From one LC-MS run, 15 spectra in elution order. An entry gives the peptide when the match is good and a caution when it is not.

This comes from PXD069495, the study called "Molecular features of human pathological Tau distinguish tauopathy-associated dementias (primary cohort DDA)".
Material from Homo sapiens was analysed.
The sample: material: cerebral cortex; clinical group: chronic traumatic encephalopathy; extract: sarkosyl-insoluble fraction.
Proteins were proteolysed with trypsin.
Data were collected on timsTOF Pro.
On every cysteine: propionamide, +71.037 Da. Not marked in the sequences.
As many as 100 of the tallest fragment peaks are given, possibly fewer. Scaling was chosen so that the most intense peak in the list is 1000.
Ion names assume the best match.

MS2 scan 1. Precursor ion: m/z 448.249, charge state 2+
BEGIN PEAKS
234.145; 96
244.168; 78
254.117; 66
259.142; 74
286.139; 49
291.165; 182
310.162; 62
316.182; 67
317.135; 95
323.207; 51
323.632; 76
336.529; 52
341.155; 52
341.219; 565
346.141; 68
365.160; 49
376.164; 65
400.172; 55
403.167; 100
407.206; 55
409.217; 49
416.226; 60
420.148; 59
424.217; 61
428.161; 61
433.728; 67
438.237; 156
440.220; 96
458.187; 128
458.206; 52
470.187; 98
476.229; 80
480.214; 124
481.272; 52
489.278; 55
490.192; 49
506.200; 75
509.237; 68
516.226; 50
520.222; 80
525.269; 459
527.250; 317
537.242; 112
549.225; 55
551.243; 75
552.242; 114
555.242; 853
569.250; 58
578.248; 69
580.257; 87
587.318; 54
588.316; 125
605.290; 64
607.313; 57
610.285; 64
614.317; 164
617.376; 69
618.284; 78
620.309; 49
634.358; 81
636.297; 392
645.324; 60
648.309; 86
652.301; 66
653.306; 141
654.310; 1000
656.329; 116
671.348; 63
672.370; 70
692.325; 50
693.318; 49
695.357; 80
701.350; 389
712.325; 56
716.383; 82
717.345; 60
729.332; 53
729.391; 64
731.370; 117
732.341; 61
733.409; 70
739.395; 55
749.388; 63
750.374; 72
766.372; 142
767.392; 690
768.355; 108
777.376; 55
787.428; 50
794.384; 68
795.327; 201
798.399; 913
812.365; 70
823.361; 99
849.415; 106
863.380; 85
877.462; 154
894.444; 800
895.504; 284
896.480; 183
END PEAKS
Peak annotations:
| m/z | ion |
|---|---|
| 234.145 | y(2) |
| 291.165 | y(3) |
| 438.237 | y(4) |
| 525.269 | y(5) |
| 587.318 | b(5)-H2O |
| 636.297 | y(6)-H2O |
| 645.324 | b(6)-NH3 |
| 654.310 | y(6) |
| 731.370 | b(7)-H2O |
| 749.388 | b(7) |
| 750.374 | y(7)-NH3 |
| 767.392 | y(7) |
Putative peptide: KIESFGSK (0.99)
Modified residues: none; Monoisotopic mass: 894.4811 Da

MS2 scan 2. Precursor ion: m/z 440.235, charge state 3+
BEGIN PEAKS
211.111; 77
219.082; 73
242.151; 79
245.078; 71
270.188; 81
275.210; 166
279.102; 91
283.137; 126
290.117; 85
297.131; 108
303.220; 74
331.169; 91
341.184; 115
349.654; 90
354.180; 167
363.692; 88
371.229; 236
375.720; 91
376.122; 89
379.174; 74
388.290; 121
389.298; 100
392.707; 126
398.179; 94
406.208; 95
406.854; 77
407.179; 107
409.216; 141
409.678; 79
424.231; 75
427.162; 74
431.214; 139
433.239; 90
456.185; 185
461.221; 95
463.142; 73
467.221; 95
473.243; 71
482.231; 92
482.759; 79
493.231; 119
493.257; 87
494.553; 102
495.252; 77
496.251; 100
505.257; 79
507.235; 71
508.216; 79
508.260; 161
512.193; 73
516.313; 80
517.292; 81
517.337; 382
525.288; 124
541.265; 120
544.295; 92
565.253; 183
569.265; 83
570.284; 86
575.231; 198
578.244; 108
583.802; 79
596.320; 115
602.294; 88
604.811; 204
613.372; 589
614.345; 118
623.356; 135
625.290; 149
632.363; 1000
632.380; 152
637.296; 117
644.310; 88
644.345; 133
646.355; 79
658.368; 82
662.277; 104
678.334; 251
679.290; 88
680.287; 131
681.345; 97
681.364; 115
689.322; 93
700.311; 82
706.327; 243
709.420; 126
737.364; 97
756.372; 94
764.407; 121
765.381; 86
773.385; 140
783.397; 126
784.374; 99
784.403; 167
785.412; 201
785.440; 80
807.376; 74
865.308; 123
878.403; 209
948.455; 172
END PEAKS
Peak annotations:
| m/z | ion |
|---|---|
| 297.131 | b(6)++ |
| 371.229 | y(3)-NH3 |
| 456.185 | b(5) |
| 516.313 | y(4) |
| 575.231 | b(6)-H2O |
| 613.372 | y(5) |
| 678.334 | a(7) |
| 706.327 | b(7) |
| 709.420 | y(6)-NH3 |
Putative peptide: HSGSSHLPQQLK (0.50) / another sequence or form (0.50)

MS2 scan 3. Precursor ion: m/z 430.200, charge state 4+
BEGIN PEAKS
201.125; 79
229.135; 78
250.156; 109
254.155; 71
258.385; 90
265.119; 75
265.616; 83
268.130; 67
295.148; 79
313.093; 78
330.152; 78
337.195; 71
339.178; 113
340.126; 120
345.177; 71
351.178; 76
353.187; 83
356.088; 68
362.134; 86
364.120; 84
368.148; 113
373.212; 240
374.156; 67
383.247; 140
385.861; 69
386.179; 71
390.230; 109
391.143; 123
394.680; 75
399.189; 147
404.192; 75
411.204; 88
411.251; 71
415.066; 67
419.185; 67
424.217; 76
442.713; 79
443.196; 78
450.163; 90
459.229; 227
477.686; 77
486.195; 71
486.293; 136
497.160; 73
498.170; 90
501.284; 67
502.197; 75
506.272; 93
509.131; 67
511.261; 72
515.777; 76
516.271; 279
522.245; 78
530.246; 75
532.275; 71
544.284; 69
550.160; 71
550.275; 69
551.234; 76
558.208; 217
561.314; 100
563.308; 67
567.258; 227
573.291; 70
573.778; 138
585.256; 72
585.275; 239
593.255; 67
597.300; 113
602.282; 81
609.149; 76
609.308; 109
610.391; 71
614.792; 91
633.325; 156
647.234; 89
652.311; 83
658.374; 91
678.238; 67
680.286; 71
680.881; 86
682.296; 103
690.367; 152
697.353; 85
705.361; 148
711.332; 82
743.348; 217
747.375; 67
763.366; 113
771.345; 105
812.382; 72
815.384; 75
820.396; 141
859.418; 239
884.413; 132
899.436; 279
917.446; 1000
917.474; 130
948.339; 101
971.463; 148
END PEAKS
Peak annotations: nothing assigned
Putative peptide: not identified

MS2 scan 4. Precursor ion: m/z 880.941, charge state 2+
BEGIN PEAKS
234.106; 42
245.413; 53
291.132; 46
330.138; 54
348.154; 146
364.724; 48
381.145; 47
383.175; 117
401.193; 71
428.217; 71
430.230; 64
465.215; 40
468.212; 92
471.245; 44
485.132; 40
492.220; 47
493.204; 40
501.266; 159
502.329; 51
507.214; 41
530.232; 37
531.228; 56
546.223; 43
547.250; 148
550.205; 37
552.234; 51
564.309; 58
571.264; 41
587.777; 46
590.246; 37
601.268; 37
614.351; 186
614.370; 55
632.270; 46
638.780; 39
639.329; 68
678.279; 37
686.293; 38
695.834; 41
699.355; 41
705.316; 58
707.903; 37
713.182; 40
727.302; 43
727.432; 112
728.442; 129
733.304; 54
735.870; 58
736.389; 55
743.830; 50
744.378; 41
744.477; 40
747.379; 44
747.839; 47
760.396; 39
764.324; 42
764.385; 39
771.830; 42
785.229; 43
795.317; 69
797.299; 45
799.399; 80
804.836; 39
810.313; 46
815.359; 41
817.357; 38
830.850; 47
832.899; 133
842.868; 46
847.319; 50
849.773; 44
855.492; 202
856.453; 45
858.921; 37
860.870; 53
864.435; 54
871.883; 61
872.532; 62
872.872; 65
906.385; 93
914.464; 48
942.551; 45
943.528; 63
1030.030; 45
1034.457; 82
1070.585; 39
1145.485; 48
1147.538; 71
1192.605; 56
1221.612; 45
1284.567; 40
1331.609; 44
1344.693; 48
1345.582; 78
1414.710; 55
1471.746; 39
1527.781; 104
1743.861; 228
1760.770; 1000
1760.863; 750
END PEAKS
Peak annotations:
| m/z | ion |
|---|---|
| 501.266 | b(5) |
| 547.250 | y(4) |
| 678.279 | y(5) |
| 736.389 | y(13)-H2O++ |
| 817.357 | y(6)-NH3 |
| 856.453 | b(9) |
| 1471.746 | b(14) |
| 1760.863 | p |
Putative peptide: (ac)-AASKTQGAVARMQEDR (0.35) / another sequence or form (0.65)

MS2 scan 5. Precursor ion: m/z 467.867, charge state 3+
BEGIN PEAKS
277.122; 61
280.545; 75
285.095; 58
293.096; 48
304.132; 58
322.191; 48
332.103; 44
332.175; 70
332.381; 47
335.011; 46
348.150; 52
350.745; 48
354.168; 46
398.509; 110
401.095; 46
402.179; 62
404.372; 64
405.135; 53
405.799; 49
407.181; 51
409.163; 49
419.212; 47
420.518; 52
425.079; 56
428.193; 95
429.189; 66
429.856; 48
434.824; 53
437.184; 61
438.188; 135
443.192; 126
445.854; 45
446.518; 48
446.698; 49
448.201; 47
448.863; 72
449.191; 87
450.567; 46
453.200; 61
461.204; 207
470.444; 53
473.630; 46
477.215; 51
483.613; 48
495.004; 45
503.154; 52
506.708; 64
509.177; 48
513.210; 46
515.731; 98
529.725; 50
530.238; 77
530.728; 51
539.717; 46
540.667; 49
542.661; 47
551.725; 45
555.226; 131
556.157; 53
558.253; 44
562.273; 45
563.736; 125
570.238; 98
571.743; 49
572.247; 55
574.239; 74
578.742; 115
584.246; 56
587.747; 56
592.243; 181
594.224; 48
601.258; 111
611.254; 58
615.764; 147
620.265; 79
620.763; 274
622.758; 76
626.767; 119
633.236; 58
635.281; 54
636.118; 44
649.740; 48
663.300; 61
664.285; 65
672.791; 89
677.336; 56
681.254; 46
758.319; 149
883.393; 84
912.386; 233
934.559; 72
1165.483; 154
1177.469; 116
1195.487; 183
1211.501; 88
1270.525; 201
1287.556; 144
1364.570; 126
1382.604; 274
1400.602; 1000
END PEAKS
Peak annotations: nothing assigned
Putative peptide: no peptide assigned

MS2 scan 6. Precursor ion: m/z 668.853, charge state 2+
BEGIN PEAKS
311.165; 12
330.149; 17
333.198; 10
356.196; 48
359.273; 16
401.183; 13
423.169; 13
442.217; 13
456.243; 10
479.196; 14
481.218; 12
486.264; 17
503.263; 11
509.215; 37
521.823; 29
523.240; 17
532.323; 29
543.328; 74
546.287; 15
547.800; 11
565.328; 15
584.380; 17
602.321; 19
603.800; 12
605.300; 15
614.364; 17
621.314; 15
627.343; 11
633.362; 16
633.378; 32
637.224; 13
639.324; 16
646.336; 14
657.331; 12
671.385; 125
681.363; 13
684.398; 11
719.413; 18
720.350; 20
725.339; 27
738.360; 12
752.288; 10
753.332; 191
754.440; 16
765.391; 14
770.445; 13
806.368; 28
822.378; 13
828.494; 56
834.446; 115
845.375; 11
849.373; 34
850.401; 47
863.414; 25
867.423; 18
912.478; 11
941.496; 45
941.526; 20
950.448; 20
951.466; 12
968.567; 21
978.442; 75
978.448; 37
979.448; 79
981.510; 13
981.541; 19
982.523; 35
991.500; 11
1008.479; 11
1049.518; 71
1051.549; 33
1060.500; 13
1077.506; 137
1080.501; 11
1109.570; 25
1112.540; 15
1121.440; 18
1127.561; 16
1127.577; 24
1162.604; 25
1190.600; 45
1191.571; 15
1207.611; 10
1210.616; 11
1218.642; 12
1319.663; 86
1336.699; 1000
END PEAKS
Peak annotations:
| m/z | ion |
|---|---|
| 356.196 | b(3) |
| 503.263 | b(4) |
| 543.328 | y(5) |
| 546.287 | y(10)-H2O++ |
| 603.800 | y(11)-NH3++ |
| 614.364 | y(6) |
| 671.385 | y(7) |
| 834.446 | y(8) |
| 981.510 | y(9) |
| 1109.570 | y(10) |
| 1162.604 | b(11) |
| 1336.699 | p |
Putative peptide: INQFYGAPTAVR (0.90)
Modified residues: none; Monoisotopic mass: 1335.6935 Da

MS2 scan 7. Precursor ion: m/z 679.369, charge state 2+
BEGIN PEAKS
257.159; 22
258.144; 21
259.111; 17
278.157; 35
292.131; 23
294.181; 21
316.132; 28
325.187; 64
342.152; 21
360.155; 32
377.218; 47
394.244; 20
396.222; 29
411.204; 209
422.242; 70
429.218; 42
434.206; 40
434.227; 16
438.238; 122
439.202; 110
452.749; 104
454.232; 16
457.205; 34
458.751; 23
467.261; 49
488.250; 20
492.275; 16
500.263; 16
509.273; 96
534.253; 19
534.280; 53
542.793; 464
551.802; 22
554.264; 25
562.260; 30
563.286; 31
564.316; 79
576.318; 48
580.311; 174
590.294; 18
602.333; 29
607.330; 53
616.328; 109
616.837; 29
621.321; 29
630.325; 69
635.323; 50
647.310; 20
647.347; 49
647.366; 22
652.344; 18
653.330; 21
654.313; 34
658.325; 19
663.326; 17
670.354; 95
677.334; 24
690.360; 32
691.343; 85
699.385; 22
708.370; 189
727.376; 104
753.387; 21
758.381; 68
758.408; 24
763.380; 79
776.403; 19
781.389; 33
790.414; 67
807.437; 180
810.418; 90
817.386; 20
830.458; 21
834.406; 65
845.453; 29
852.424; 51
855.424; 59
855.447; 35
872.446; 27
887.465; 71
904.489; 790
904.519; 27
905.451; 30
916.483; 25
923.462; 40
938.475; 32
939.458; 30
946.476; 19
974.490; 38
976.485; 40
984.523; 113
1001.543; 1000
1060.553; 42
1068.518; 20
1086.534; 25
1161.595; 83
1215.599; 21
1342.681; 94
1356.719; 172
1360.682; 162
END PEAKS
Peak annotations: nothing assigned
Putative peptide: no peptide assigned

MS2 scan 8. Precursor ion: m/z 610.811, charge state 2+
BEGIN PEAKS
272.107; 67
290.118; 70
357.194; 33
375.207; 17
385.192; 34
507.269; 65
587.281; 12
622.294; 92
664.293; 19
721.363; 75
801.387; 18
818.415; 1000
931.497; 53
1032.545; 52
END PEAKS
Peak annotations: nothing assigned
Putative peptide: unassigned

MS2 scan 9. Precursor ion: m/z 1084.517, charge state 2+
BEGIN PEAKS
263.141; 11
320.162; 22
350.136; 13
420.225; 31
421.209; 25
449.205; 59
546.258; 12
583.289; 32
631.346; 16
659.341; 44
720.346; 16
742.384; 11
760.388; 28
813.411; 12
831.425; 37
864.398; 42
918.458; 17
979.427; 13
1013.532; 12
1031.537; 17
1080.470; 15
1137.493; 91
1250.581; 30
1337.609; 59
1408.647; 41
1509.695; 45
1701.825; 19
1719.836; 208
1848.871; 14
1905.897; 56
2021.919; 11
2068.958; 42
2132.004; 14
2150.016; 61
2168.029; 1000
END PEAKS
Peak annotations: nothing assigned
Putative peptide: no peptide assigned

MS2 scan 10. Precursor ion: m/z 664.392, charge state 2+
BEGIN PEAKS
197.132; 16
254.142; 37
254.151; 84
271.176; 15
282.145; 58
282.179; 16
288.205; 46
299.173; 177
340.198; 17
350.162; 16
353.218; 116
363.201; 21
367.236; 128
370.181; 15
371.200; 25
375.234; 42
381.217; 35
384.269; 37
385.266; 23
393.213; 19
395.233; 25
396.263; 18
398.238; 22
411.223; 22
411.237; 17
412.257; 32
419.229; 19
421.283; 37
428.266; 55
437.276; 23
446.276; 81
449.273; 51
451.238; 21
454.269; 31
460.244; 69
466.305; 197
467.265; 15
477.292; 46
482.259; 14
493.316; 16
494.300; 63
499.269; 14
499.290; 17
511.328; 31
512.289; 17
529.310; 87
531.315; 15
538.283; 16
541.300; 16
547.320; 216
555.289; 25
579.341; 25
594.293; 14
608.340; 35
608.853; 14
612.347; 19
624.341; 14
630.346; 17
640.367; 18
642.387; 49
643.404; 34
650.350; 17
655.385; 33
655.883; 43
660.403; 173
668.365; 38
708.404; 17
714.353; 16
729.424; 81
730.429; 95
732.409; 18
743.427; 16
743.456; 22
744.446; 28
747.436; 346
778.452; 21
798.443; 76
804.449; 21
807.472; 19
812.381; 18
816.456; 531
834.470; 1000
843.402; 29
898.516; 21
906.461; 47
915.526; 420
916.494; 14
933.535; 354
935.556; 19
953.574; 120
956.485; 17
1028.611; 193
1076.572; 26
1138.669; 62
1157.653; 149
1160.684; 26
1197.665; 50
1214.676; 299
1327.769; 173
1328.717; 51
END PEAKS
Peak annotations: nothing assigned
Putative peptide: unidentified

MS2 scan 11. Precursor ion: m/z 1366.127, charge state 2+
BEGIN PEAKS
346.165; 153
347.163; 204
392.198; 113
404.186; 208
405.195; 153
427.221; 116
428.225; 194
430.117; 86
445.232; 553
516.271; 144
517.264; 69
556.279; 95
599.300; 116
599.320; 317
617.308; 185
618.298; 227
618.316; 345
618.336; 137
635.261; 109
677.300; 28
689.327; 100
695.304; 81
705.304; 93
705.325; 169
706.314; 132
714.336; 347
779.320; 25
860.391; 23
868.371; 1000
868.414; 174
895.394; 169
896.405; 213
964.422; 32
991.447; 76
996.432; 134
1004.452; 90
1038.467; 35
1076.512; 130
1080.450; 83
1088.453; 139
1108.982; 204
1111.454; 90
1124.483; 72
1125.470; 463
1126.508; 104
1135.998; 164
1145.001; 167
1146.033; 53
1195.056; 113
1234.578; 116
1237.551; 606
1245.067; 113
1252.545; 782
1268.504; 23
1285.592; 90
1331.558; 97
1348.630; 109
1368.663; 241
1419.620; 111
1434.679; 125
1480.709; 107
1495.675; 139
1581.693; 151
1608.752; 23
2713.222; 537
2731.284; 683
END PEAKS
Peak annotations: nothing assigned
Putative peptide: no confident match

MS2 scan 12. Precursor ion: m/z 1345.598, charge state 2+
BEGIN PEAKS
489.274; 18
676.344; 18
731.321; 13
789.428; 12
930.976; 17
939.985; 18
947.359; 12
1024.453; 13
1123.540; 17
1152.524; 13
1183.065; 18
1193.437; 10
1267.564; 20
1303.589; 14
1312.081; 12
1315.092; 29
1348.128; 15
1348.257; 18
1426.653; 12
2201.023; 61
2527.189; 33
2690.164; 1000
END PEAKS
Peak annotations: nothing assigned
Putative peptide: none found

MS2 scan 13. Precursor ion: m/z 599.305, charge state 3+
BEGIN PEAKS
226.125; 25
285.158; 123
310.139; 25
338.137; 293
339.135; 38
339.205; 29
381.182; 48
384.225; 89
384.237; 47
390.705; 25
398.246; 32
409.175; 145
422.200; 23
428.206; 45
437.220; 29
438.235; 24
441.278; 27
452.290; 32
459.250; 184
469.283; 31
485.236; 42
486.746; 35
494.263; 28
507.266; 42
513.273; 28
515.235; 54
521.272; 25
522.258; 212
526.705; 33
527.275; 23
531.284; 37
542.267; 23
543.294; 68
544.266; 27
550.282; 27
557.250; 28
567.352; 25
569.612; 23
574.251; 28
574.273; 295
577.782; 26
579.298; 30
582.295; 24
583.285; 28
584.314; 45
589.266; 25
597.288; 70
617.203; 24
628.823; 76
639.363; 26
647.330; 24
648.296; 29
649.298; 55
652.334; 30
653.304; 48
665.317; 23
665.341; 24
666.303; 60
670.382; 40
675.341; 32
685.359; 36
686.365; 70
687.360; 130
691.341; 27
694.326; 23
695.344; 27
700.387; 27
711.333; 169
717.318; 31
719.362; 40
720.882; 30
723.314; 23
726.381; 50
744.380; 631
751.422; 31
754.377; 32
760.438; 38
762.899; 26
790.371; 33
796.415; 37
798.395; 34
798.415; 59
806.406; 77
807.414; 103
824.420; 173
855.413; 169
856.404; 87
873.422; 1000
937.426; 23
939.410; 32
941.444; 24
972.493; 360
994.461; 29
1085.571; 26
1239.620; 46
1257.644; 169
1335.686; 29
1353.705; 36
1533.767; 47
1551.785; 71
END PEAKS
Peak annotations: nothing assigned
Putative peptide: unassigned

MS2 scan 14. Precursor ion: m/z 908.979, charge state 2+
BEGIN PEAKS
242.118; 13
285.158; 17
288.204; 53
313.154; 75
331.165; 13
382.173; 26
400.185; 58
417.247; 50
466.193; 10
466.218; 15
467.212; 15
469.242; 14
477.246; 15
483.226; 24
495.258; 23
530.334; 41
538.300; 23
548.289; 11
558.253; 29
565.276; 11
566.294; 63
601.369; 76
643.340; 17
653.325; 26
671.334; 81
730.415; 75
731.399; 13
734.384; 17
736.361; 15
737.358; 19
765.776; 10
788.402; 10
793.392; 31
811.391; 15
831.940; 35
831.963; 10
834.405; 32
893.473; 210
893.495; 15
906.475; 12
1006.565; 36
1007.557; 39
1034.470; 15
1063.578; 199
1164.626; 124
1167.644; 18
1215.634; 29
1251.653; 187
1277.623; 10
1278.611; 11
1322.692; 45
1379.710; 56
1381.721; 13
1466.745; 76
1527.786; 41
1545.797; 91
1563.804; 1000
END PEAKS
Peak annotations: nothing assigned
Putative peptide: no peptide assigned

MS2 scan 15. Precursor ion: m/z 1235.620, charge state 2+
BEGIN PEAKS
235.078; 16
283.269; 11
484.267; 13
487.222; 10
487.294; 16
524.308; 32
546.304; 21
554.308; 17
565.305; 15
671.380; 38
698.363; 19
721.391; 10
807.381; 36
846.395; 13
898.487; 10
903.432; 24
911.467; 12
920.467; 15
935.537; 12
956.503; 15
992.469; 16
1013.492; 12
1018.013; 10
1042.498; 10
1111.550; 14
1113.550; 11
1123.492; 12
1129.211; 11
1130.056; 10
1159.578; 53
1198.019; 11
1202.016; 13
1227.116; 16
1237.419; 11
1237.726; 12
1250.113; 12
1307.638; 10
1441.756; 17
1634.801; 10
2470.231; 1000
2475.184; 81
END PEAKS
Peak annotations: nothing assigned
Putative peptide: no reliable match